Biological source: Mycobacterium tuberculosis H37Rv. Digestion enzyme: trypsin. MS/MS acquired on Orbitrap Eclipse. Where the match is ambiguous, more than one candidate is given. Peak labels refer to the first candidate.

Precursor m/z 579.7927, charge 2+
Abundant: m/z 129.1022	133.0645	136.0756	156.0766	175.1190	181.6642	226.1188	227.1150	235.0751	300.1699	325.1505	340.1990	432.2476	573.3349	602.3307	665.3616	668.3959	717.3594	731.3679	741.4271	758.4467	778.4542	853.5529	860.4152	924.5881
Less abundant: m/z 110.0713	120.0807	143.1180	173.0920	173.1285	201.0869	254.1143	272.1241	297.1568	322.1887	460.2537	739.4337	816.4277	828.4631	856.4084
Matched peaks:
m/z 156.0766: y1
m/z 227.1150: y2
m/z 340.1990: y3
m/z 602.3307: y5
m/z 717.3594: y6
m/z 816.4277: y7
m/z 201.0869: b2
m/z 272.1241: b3
m/z 322.1887: y3-H2O
m/z 254.1143: b3-H2O
m/z 325.1505: b4-H2O
m/z 173.0920: a2
m/z 110.0713: imm H
m/z 136.0756: imm Y
Leading candidate: EAAAVDYVLAH
Estimated confidence: very high
Mods: none; Formula: C52H79N13O17; Precursor error: -0.7 ppm; Bond coverage: 8 of 10; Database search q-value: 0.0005; Organism: Mycobacterium tuberculosis; Neutral mass: 1157.571 Da; Cleavage: one end was not made by the enzyme